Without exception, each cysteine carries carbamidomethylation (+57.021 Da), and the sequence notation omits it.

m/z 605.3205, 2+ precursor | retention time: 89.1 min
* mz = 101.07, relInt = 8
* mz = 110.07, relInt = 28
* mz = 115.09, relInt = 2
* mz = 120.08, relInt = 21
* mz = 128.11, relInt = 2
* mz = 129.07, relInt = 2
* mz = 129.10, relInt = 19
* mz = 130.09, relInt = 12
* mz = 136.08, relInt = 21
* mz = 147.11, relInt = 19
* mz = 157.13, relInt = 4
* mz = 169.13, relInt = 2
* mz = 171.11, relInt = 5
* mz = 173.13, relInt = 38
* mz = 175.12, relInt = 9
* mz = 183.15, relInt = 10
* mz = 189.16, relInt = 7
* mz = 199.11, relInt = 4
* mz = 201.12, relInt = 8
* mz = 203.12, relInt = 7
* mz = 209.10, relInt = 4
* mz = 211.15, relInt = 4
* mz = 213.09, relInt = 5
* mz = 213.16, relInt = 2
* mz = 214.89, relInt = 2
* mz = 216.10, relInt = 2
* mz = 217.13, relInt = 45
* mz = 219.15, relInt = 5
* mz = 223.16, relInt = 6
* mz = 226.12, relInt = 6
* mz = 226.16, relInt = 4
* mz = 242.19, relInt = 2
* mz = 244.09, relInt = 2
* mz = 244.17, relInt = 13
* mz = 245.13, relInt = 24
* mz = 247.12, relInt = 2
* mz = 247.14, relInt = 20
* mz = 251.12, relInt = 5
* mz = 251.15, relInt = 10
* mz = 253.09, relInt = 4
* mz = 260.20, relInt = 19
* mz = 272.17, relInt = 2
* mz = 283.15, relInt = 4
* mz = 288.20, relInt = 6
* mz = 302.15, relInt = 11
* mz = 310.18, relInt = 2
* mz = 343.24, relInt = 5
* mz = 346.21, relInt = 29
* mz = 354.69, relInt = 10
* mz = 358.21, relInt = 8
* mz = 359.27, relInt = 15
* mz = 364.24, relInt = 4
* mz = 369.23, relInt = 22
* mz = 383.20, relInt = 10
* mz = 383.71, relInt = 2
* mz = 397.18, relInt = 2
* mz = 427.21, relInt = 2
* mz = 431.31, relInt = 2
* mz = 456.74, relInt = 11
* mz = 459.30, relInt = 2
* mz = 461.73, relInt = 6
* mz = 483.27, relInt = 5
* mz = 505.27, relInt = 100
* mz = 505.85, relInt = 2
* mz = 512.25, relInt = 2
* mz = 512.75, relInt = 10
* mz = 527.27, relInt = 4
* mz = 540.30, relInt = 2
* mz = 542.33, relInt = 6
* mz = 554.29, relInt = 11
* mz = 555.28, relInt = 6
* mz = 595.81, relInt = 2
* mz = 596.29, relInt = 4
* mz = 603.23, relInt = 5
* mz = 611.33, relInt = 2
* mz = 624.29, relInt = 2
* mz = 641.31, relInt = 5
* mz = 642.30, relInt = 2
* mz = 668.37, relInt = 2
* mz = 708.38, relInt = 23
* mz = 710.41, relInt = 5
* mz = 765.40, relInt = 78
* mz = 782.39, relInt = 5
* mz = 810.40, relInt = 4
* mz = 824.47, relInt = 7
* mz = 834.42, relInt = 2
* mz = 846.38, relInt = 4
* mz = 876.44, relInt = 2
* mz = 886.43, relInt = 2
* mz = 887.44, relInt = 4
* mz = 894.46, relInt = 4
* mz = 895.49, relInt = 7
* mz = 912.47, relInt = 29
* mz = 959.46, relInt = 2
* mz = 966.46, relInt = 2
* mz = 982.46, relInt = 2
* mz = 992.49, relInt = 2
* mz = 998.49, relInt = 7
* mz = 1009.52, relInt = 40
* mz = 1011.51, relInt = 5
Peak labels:
y1 +R 175.12
y2 +P 272.17
y3 +P 369.23
y4 +N 483.27
y5 +Q 611.33
y6 +P 708.38
y6(2+) 354.69
y7 +G 765.40
y7(2+) 383.20
y8 +F 912.47
y8(2+) 456.74
y9 +P 1009.52
y9(2+) 505.27
b2 +SI 201.12
y9-17 992.49
a2 173.13
IP-28 internal 183.15
IP internal 211.15
PF-28 internal 217.13
PQ internal 226.12
PF internal 245.13
PFG internal 302.15
GPQN internal 397.18
PFGPQN internal 641.31
Q immonium 101.07
F immonium 120.08
Candidates, best first: {"SIPFGPQNPPR": 0.99}
Mods: none | Molecular formula: C55H84N16O15 | Precursor error: -3.1 ppm | Matched intensity: 54% | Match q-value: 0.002 | From protein: Nuclear RNA export factor 1 (NXF1, A0A8V0X1Y3) | Order not shown by the fragments: S1-I2

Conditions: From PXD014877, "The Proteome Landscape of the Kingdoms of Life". Sample details: organism: Gallus gallus; fraction: high-pH fraction 7. Digest: trypsin. Note that the data were acquired on Q Exactive with HCD fragmentation.